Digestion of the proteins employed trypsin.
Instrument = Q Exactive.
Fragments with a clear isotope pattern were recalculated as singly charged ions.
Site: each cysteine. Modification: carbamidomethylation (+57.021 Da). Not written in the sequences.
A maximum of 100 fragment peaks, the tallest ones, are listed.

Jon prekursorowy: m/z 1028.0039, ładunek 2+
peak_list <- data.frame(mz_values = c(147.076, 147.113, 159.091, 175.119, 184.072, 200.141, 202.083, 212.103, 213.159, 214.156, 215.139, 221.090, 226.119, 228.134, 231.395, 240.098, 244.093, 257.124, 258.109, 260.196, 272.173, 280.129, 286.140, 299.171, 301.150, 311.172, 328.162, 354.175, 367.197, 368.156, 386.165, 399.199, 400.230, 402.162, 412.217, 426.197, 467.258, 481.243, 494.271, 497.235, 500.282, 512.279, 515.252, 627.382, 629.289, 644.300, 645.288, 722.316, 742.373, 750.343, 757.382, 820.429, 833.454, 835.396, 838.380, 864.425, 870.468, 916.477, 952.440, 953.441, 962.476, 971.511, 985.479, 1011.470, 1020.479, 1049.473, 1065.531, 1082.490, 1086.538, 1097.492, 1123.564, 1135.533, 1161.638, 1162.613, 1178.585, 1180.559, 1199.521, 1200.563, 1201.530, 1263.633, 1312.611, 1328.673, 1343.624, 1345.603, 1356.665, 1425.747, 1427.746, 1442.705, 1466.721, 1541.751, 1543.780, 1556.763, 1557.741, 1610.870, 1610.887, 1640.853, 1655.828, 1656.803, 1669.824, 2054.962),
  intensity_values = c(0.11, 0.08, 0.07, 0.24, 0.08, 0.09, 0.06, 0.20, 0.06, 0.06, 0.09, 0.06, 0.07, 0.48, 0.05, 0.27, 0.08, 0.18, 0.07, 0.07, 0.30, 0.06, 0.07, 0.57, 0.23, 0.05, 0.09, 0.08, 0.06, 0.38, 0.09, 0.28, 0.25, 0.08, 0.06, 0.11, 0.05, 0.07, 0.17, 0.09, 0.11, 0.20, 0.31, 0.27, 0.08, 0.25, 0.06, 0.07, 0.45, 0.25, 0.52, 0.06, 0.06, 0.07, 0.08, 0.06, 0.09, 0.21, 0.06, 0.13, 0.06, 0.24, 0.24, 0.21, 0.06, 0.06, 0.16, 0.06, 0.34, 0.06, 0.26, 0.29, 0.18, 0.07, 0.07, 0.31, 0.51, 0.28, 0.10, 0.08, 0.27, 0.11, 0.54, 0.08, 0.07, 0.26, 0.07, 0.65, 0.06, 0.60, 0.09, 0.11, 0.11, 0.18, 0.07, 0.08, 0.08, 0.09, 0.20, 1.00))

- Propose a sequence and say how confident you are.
  EQQLNNELDTILEDQPR (prob. 99%)

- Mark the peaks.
  175.119  y1
272.173  y2
400.230  y3
515.252  y4
644.300  y5
757.382  y6
870.468  y7
971.511  y8
1086.538  y9
1328.673  y11
1442.705  y12
1556.763  y13
1669.824  y14
258.109  b2
386.165  b3
240.098  b2-H2O
368.156  b3-H2O
481.243  b4-H2O
838.380  b7-H2O
952.440  b8-NH3

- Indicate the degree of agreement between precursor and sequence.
  The m/z should be 1028.0031 in theory, so the error is +0.8 ppm.